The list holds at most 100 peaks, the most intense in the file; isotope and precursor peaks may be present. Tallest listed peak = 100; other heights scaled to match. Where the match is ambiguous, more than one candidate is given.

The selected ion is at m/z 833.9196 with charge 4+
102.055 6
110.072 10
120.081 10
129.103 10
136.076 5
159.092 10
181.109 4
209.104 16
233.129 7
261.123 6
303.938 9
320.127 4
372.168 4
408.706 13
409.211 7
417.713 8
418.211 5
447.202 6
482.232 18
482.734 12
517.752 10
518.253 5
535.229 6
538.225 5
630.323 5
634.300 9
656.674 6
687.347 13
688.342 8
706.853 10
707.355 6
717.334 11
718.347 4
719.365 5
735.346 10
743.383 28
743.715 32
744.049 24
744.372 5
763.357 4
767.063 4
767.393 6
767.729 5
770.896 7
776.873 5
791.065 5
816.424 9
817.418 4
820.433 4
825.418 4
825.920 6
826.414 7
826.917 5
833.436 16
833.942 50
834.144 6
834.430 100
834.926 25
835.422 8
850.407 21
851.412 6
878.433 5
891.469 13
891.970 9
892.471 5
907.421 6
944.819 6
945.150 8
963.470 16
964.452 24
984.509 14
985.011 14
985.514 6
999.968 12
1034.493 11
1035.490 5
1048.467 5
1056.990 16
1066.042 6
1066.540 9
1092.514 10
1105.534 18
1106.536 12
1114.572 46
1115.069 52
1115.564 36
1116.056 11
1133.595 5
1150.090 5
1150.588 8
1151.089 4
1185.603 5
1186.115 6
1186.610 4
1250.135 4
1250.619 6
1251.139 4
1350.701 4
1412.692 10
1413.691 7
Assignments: y6 (630.323), y7 +G (687.347), y8 +Y (850.407), y13 (1412.692), y13²⁺ (706.853), y14²⁺ +K (770.896), y16²⁺ +LQ (891.469), y17²⁺ +W (984.509), y17³⁺ (656.674), y18²⁺ +Y (1066.042), y19²⁺ +P (1114.572), y19³⁺ (743.383), y20²⁺ +A (1150.090), y20³⁺ (767.063), y22²⁺ +EA (1250.135), b2 +HA (209.104), b3 +Y (372.168), b4 +Y (535.229), b5 +V (634.300), b6 +T (735.346), b7²⁺ +V (417.713), b8 +E (963.470), b8²⁺ (482.232), b9 +A (1034.493), b9²⁺ (517.752), b10 +A (1105.534), b20²⁺ (1185.603), y15-H2O²⁺ (825.920), y15-NH3²⁺ (826.414), b6-H2O (717.334), b7-H2O²⁺ (408.706), a2 (181.109), a6 (707.355), int PY-CO (233.129), int PY (261.123), int PYW (447.202), imm(E) (102.055), imm(H) (110.072), imm(Y) (136.076), imm(W) (159.092), b7-H2O²⁺ iso1 (409.211), b7²⁺ iso1 (418.211), b8²⁺ iso1 (482.734), b9²⁺ iso1 (518.253), y19³⁺ iso1 (743.715), y19³⁺ iso2 (744.049), y20³⁺ iso1 (767.393), y20³⁺ iso2 (767.729), y15-NH3²⁺ iso1 (826.917), y8 iso1 (851.412), y16²⁺ iso1 (891.970), y16²⁺ iso2 (892.471), y17²⁺ iso1 (985.011), y17²⁺ iso2 (985.514), b9 iso1 (1035.490), y18²⁺ iso1 (1066.540), b10 iso1 (1106.536), y19²⁺ iso1 (1115.069), y19²⁺ iso2 (1115.564), y20²⁺ iso1 (1150.588), y20²⁺ iso2 (1151.089), b20²⁺ iso1 (1186.115), b20²⁺ iso2 (1186.610), y13 iso1 (1413.691)
Leading candidate: HAYYVTVEAAPYWLQKPQSHLYGPGETAR, probability 99%
Elemental formula: C155H222N40O43 | Monoisotopic mass: 3331.6414 Da | Matched intensity: 62% | Backbone bonds with an ion: 18 of 28 | Stretches of unproven order: H1-A2, L14-Q15, P17-H20, P24-R29

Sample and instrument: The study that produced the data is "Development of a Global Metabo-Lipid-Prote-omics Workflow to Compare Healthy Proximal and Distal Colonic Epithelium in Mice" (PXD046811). The analysed material came from Mus musculus. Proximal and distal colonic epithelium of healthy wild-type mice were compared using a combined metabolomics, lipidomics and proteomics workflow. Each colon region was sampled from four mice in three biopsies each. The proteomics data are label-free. Recorded for this sample: genotype: wild type; health: healthy. The proteins underwent trypsin digestion. Spectra were acquired by HCD fragmentation; the instrument was Q Exactive HF-X.